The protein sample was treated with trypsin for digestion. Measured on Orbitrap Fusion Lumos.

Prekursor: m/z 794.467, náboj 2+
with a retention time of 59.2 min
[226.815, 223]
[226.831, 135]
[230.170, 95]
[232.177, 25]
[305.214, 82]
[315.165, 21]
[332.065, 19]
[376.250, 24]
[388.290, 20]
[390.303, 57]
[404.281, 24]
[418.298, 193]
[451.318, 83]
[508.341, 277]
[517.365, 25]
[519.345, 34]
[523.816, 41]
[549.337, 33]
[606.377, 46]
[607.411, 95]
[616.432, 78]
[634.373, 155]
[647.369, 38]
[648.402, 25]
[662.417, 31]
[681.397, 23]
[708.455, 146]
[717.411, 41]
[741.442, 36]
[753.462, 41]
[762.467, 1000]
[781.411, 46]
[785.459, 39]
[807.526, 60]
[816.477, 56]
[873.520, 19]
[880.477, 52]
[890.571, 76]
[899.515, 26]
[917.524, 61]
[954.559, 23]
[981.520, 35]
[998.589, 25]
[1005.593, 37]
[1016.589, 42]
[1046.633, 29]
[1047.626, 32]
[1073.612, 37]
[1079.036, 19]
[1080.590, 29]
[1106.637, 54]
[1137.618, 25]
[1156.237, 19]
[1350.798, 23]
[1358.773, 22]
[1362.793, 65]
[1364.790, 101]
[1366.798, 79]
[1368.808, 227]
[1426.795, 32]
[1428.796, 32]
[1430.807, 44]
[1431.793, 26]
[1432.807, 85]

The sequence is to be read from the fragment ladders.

A neutral mass of 1586.919 Da follows from the precursor at m/z 794.467 with charge 2+.

Reading the y ions from the C-terminus, with water plus a proton (19.018) as the start:
y1 451.318: +432.300 = K(+304.21)
y2 508.341: +57.023 = G
y3 607.411: +99.070 = V
y4 708.455: +101.044 = T
y5 807.526: +99.071 = V
y6 954.559: +147.033 = M(+15.99)
Difference between MH+ and the last y ion: 633.37 = an open gap

We read the b series from the N-terminus, starting from a proton (1.007):
b1 418.298: +417.291 = L/I with the terminal +304.21
b2 519.345: +101.047 = T
b3 634.373: +115.028 = D
b4 781.411: +147.038 = M(+15.99)
b5 880.477: +99.066 = V
b6 981.520: +101.043 = T
b7 1080.590: +99.070 = V
b8 1137.618: +57.028 = G
Taking water and the last b ion from MH+ leaves 432.30 = K(+304.21)

The peptide assignment is [+304.2071]-LTDM[+15.9949]VTVGK[+304.2071], for which the calculated mass is 1586.920 Da. The steps do not tell L from I, so the letters chosen there are not shown by the ladders.

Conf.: 99%
Matched peaks: p-CH4SO²⁺ = 762.47, y2 = 508.34, b1 = 418.30, b3 = 634.37, y4 = 708.46, y3 = 607.41, y1 = 451.32, tag ion = 305.21, b6-CH4SO = 917.52, y5 = 807.53, a1 = 390.30, b5-CH4SO = 816.48, y8-CH4SO = 1106.64, b5 = 880.48, b4 = 781.41, a3 = 606.38, b7-CH4SO = 1016.59, b4-CH4SO = 717.41, p-H2O²⁺ = 785.46, y7-CH4SO = 1005.59, b8-CH4SO = 1073.61, b6 = 981.52, b2 = 519.35, b7 = 1080.59, b8 = 1137.62, y6 = 954.56